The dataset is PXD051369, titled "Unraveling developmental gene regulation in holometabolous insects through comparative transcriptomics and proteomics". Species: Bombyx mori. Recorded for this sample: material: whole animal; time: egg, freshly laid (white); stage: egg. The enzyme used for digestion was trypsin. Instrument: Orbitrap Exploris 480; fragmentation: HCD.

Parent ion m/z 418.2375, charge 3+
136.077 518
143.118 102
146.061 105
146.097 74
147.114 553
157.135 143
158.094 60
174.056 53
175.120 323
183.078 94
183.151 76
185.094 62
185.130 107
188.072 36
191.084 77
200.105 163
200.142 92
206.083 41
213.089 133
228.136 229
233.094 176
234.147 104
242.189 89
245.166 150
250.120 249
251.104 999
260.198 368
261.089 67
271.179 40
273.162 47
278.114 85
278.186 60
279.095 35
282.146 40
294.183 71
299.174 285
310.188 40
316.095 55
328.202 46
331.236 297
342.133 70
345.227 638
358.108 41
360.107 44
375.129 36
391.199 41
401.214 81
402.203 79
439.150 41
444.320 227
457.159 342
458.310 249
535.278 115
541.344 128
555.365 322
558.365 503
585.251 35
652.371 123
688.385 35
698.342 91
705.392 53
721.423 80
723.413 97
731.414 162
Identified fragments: 175.120 y1, 345.227 y3, 458.310 y4, 555.365 y5, 278.186 y5^2+, 242.189 b2, 698.342 b6, 158.094 y1-NH3, 271.179 y2-NH3, 328.202 y3-NH3, 342.133 int PDE, 360.107 int DED, 457.159 int PDED
Rank 1: LKPDEDPLGIR
Assignment confidence: firm, 98%
Alternative assignments: -
Molecular formula: C55H93N15O18
Monoisotopic mass: 1251.6823 Da
Precursor error: +6.7 ppm
Protein match: Adenylate kinase (100329147, D2Y062)
Location: 10-20
Organism: Bombyx mori
Observed mass: 1251.691 Da
Order not shown by the fragments: L1-K2, P3-D6, G9-I10